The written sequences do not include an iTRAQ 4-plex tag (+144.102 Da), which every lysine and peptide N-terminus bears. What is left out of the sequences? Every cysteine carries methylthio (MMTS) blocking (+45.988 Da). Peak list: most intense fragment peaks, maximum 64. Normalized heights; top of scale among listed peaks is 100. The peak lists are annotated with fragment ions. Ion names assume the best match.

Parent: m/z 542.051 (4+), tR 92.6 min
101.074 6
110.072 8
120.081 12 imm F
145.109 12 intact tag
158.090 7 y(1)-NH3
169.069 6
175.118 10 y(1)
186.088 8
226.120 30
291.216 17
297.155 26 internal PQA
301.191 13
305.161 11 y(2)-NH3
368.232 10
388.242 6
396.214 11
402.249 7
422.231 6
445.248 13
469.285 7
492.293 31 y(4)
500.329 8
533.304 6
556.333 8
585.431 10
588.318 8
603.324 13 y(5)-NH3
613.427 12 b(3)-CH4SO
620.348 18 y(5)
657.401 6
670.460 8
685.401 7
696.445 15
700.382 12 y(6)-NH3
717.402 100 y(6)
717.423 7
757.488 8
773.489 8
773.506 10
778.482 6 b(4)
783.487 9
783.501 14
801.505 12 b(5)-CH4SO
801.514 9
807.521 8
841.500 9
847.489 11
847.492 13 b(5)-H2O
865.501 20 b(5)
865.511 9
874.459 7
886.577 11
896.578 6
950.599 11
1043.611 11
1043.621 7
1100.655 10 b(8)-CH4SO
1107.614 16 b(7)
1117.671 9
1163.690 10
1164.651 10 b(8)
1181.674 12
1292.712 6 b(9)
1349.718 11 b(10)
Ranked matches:
1) M[Oxidation]KLTSIEGQGVPQAVFR (99%)
Chemical formula: C90[13C]6H161N25[15N]2O27S | Cleavages seen: 10 of 16 | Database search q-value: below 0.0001 | Species: Acidithiobacillus ferrooxidans | Observed mass: 2164.175 Da

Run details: Organism: Acidithiobacillus ferrooxidans ATCC 53993. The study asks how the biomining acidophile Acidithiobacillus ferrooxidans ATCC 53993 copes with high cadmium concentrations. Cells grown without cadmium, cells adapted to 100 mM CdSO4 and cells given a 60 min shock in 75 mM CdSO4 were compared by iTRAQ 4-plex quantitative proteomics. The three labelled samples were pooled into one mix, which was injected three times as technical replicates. The sample: strain: ATCC 53993; material: cells; itraq mix: control (114), adapted to 100 mM CdSO4 (115), 60 min shock in 75 mM CdSO4 (116). Peptides were generated by digestion with trypsin. Run on TripleTOF 5600.